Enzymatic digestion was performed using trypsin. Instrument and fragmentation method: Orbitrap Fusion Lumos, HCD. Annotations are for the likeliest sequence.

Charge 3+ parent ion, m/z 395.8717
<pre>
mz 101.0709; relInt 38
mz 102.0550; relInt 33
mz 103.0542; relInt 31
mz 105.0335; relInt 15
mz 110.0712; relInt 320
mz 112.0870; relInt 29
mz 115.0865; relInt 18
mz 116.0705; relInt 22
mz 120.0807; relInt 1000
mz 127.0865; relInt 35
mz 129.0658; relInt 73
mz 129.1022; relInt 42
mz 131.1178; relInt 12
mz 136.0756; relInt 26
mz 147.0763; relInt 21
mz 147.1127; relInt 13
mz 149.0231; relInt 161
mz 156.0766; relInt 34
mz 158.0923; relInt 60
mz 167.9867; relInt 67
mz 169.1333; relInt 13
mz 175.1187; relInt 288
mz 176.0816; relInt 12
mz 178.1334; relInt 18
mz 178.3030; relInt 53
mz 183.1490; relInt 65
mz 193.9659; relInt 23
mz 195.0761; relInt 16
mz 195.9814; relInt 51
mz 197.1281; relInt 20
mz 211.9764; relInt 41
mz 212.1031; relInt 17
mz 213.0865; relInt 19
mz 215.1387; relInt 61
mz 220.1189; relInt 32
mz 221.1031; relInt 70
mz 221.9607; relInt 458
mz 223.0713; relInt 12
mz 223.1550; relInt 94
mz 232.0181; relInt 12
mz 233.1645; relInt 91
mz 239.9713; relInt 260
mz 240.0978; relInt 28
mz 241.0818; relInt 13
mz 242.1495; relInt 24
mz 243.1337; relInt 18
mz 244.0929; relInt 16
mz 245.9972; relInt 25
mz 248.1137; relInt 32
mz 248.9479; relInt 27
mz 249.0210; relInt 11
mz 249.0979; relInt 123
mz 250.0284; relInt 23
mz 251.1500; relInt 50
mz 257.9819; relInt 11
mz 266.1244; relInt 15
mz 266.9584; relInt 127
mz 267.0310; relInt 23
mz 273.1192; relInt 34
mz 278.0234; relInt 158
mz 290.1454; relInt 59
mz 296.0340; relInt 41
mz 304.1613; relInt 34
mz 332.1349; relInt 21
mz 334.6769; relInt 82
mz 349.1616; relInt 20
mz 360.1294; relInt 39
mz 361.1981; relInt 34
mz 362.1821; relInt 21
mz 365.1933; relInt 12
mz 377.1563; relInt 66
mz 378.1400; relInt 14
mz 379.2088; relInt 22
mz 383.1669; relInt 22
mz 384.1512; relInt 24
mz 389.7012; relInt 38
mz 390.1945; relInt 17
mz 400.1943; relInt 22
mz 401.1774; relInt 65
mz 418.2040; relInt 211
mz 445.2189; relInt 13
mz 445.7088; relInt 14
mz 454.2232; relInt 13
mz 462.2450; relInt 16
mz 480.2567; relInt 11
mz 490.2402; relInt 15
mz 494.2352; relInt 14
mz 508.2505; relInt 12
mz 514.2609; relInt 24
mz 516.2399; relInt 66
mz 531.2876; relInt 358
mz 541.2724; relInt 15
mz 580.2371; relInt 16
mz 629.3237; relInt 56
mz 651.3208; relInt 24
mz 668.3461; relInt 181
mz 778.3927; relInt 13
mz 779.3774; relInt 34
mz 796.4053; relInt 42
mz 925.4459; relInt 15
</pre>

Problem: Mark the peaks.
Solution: 101.0709 -> Q immonium, 102.0550 -> E immonium, 110.0712 -> H immonium, 112.0870 -> R-NH3 immonium, 120.0807 -> F immonium, 158.0923 -> y(1)-NH3, 175.1187 -> y(1), 215.1387 -> int LE-CO, 223.1550 -> int HI-CO, 233.1645 -> a(2), 242.1495 -> int IQ, 243.1337 -> int LE, 244.0929 -> int QD, 251.1500 -> int HI, 266.1244 -> int QH, 273.1192 -> y(2)-NH3, 290.1454 -> y(2), 334.6769 -> y(5)++, 379.2088 -> int QHI, 389.7012 -> y(6)-H2O++, 390.1945 -> precursor-NH3+++, 400.1943 -> y(3)-H2O, 401.1774 -> y(3)-NH3, 418.2040 -> y(3), 454.2232 -> y(7)-H2O++, 494.2352 -> int HIQD, 508.2505 -> int LEQH, 514.2609 -> y(4)-NH3, 531.2876 -> y(4), 651.3208 -> y(5)-NH3, 668.3461 -> y(5), 778.3927 -> y(6)-H2O, 779.3774 -> y(6)-NH3, 796.4053 -> y(6), 925.4459 -> y(7)

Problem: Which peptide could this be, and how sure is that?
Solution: FLEQHIQDR (0.99)

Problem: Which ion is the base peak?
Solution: What appears at m/z 120.0807 is F immonium, namely the immonium ion of phenylalanine.

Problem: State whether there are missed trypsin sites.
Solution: No, none.